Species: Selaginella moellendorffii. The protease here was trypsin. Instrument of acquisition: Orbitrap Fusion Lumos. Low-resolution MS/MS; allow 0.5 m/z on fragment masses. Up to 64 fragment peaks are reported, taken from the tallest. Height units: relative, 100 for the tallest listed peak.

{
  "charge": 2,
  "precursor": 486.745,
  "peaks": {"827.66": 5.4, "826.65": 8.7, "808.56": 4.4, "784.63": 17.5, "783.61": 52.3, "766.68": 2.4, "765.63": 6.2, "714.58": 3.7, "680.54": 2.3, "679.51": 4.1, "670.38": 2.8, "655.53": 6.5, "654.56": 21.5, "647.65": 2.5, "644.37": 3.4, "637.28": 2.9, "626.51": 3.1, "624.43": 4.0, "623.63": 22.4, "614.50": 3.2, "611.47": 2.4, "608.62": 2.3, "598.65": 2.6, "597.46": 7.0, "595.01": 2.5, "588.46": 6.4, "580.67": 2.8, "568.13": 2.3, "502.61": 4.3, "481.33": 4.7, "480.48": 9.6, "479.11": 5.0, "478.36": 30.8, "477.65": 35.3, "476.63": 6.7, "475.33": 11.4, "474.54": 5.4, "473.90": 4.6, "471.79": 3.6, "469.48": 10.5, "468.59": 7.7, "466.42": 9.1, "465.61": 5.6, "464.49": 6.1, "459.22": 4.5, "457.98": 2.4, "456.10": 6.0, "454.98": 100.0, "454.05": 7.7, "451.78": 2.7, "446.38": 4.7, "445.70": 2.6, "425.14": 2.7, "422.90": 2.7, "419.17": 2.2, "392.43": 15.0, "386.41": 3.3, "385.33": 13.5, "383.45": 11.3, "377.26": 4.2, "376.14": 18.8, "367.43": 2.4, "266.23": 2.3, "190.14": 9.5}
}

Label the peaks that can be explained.
- y(3)+ +THK, 385.33
- y(5)+ +LV, 597.46
- y(6)+ +G, 654.56
- y(7)+ +E, 783.61
- y(7)++, 392.43
- b(1)+ +(ac)-M(ox), 190.14
- b(3)+ +EG, 376.14
- b(5)+ +LV, 588.46
- y(2)-H2O+, 266.23
- y(3)-H2O+, 367.43
- y(4)-H2O+, 466.42
- y(7)-H2O+, 765.63
- y(7)-H2O++, 383.45
- b(7)-H2O+, 808.56
- precursor-H2O++, 477.65
- b(3)+ iso1, 377.26
- y(3)+ iso1, 386.41
- y(5)+ iso1, 598.65
- y(6)+ iso1, 655.53
- y(7)-H2O+ iso1, 766.68
- y(7)+ iso1, 784.63

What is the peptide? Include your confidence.
(ac)-M(ox)EGLVTHK
Conf.: 0.99

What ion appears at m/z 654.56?
mz=654.56; ion=y(6)+; description=the last 6 residues (GLVTHK), charge 1+

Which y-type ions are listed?
y3, y5, y6 and y7.

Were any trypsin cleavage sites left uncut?
No, none.